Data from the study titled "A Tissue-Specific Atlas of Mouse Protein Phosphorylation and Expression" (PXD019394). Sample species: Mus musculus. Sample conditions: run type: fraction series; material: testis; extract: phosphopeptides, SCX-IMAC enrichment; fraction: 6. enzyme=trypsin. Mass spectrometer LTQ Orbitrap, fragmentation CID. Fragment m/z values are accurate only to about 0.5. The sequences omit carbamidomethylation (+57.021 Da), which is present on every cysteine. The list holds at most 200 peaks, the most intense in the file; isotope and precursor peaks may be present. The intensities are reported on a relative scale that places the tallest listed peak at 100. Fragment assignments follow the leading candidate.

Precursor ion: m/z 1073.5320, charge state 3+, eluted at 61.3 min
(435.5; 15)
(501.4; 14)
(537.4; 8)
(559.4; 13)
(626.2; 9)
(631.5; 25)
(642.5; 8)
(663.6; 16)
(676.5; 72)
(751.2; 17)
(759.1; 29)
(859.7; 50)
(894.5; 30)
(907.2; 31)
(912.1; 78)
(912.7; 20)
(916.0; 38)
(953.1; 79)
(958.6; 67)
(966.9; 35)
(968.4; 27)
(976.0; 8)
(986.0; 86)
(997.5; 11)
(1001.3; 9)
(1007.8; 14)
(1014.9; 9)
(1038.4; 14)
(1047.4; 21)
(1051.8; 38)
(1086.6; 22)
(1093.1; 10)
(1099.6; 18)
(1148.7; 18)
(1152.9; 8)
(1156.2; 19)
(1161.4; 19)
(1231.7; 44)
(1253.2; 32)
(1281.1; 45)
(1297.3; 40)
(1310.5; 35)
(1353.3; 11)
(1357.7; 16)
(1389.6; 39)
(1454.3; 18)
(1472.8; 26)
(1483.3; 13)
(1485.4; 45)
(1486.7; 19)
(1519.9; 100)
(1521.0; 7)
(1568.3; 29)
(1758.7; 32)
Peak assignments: no ion series assigned
Best hit: no confident match
Precursor neutral mass: 3217.574 Da